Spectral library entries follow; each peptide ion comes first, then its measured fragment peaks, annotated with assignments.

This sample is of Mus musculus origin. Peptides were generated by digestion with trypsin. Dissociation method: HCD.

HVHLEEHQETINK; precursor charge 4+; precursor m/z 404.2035
[120.081 30]
[129.102 93] <y1-H2O>
[130.086 27] <y1-NH3>
[136.076 48]
[147.113 36] <y1>
[157.097 7]
[159.113 17]
[160.079 46]
[173.603 28]
[175.119 35]
[187.600 7] <b3^2>
[205.101 41]
[208.055 75]
[208.068 23]
[208.076 21]
[208.085 18]
[208.093 7]
[209.139 9] <a2>
[217.061 7]
[226.118 23]
[233.095 21]
[235.073 15]
[237.134 23] <b2>
[248.635 33]
[261.155 28] <y2>
[274.187 20]
[283.144 32]
[285.480 21]
[287.658 30]
[295.141 8]
[300.487 18]
[303.291 33]
[303.312 9]
[337.498 8] <b8^3>
[338.182 37]
[356.183 39] <b3-H2O>
[357.692 8] <y6-H2O^2>
[359.205 34]
[372.187 25]
[372.694 7]
[374.193 7] <b3>
[380.512 17] <b9^3>
[395.197 11]
[395.221 18]
[395.446 8]
[399.948 16] <precursor-NH3^4>
[401.261 8]
[411.246 41]
[427.718 19]
[435.228 9] <y7^2>
[439.539 7]
[441.714 22] <b7^2>
[475.289 16] <y4>
[496.262 61]
[505.743 10] <b8^2>
[546.269 7]
[570.267 16] <b9^2>
[573.298 39]
[574.309 100]
[611.783 20] <b10-H2O^2>
[620.789 16] <b10^2>
[675.358 71]
[694.320 15]
[745.359 17] <b6>
Match probability: 90%

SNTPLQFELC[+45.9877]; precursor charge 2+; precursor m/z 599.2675
[146.096 8]
[147.113 5]
[150.988 9]
[168.015 20] <y1>
[178.221 9]
[178.232 10]
[183.149 3]
[187.144 8]
[202.082 10] <b2>
[211.144 2]
[213.087 6]
[215.139 2]
[227.103 2]
[228.171 5]
[233.095 2]
[249.124 5]
[255.134 3]
[258.145 3]
[259.180 100]
[276.155 2]
[277.118 16]
[281.099 21] <y2>
[286.140 7]
[287.175 15]
[303.130 7] <b3>
[312.155 8]
[326.171 5]
[339.203 18] <int(PLQ)>
[363.187 21]
[388.150 2]
[390.203 4] <int(FEL)>
[402.203 6]
[405.178 2] <int(QFE)>
[449.203 7]
[459.224 9]
[462.256 7]
[482.225 4]
[495.257 4] <b5-H2O>
[513.267 3] <b5>
[525.281 2]
[525.781 5]
[544.315 5]
[548.272 5]
[572.308 6]
[581.293 2]
[581.391 4]
[587.320 4]
[615.314 8] <int(PLQFE)>
[623.316 9] <b6-H2O>
[624.302 5] <b6-NH3>
[625.318 15]
[641.325 5] <b6>
[735.369 2]
[770.382 5] <b7-H2O>
[771.373 5] <b7-NH3>
[772.415 5]
[788.395 5] <b7>
[795.425 17]
[882.397 2]
[892.440 5]
[899.429 10] <b8-H2O>
[900.415 10] <b8-NH3>
[910.451 66]
[917.434 8] <b8>
Match probability: 99%